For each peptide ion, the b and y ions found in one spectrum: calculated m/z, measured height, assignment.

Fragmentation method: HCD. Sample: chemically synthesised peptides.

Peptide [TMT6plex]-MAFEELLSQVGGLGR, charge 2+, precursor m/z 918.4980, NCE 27
BEGIN PEAKS
(175.119 25) [y1]
(232.140 20) [y2]
(345.224 5) [y3]
(361.211 100) [b1]
(402.246 15) [y4]
(432.248 74) [b2]
(459.267 45) [y5]
(558.336 21) [y6]
(579.316 38) [b3]
(708.359 41) [b4]
(773.426 55) [y8]
(837.401 46) [b5]
(886.510 35) [y9]
(950.485 33) [b6]
(999.595 25) [y10]
(1063.570 32) [b7]
(1128.637 15) [y11]
(1278.660 5) [b9]
(1377.729 6) [b10]
(1404.748 11) [y13]
(1475.785 20) [y14]
END PEAKS

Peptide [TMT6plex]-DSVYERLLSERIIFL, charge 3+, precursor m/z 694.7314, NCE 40
BEGIN PEAKS
(132.102 15) [y1]
(279.170 58) [y2]
(345.197 45) [b1]
(432.229 37) [b2]
(490.256 38) [b6^2]
(531.298 100) [b3]
(603.340 32) [b8^2]
(630.395 28) [y10^2]
(661.440 18) [y5]
(694.361 47) [b4]
(711.377 32) [b10^2]
(869.499 55) [y14^2]
(877.514 68) [y7]
(990.598 45) [y8]
(1103.682 32) [y9]
END PEAKS

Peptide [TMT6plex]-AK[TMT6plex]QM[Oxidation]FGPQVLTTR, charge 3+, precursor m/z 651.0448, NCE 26
BEGIN PEAKS
(175.119 75) [y1]
(329.736 25) [b2^2]
(393.766 50) [b3^2]
(467.283 75) [b4^2]
(490.298 25) [y4]
(540.817 75) [b5^2]
(569.328 100) [b6^2]
(681.884 75) [b8^2]
(731.418 75) [b9^2]
(787.960 50) [b10^2]
(814.478 50) [y7]
(825.964 25) [y12^2]
(838.484 50) [b11^2]
(871.500 75) [y8]
(1018.568 25) [y9]
END PEAKS

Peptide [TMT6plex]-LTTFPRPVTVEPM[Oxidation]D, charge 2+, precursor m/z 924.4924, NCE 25
BEGIN PEAKS
(281.080 8) [y2]
(343.254 32) [b1]
(378.133 100) [y3]
(444.302 12) [b2]
(507.176 6) [y4]
(545.350 9) [b3]
(621.874 2) [b9^2]
(671.408 8) [b10^2]
(692.418 19) [b4]
(735.930 96) [b11^2]
(784.456 8) [b12^2]
(857.974 41) [b13^2]
(945.572 6) [b6]
(1141.693 3) [b8]
(1156.567 12) [y10]
(1303.635 3) [y11]
(1341.809 6) [b10]
(1404.683 3) [y12]
(1470.852 29) [b11]
(1505.730 9) [y13]
END PEAKS

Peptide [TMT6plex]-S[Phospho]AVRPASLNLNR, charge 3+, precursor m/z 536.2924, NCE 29
BEGIN PEAKS
(175.119 22) [y1]
(289.162 1) [y2]
(362.191 100) [b4^2]
(397.169 10) [b1]
(410.718 1) [b5^2]
(442.751 11) [y8^2]
(446.236 3) [b6^2]
(468.206 2) [b2]
(489.752 4) [b7^2]
(516.289 11) [y4]
(520.802 31) [y9^2]
(546.294 8) [b8^2]
(567.274 12) [b3]
(570.336 8) [y10^2]
(603.316 11) [b9^2]
(605.854 19) [y11^2]
(629.373 4) [y5]
(659.858 6) [b10^2]
(716.405 9) [y6]
(716.879 10) [b11^2]
(723.375 2) [b4]
(787.442 2) [y7]
(884.495 48) [y8]
END PEAKS